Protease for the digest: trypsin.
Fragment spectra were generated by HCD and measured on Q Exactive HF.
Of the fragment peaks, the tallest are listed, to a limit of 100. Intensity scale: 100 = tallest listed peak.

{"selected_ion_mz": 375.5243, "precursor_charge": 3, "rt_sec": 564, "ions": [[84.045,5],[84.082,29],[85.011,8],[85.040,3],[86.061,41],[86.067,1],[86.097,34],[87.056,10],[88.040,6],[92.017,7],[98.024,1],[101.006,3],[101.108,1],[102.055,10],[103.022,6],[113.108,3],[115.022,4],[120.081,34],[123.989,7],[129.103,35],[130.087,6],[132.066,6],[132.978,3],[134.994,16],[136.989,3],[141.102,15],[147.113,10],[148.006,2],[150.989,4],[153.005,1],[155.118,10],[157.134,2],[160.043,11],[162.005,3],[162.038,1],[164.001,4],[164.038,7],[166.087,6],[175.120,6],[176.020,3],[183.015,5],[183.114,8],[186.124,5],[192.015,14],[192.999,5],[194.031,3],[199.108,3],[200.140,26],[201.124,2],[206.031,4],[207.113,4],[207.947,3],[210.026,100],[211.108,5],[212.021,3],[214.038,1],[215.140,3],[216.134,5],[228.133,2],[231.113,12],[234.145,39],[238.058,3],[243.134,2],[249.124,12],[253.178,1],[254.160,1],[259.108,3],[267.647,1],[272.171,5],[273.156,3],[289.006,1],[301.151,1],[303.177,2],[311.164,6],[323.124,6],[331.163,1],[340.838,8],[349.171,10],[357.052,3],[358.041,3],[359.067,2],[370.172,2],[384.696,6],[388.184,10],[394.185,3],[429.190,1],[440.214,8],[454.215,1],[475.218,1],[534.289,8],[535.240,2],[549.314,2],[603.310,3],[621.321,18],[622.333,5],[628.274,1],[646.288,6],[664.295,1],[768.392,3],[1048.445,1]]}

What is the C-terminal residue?
The residue is lysine (K).

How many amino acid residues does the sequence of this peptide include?
Residue count: 10.

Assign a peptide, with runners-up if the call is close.
1. NIEFSGKDSK - 99%

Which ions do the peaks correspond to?
84.045 (Imm-E-H2O), 84.082 (Imm-K-NH3), 86.097 (Imm-L/I), 87.056 (a1+), 88.040 (Imm-D), 101.108 (Imm-K), 102.055 (Imm-E), 120.081 (Imm-F), 129.103 (y1-H2O+), 130.087 (y1-NH3+), 147.113 (y1+), 166.087 (y3-H2O++), 200.140 (a2+), 211.108 (b2-NH3+), 216.134 (y2-H2O+), 228.133 (b2+), 234.145 (y2+), 267.647 (y5++), 273.156 (internal SGK), 301.151 (internal GKD), 311.164 (y6++), 331.163 (y3-H2O+), 349.171 (y3+), 384.696 (y7++), 388.184 (internal SGKD), 440.214 (y8-H2O++), 534.289 (y5+), 603.310 (y6-H2O+), 621.321 (y6+), 768.392 (y7+)

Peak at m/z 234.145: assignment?
The peak at m/z 234.145 is y2+: the last 2 residues (SK), charge 1+.

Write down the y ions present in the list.
y1, y2, y3, y5, y6 and y7.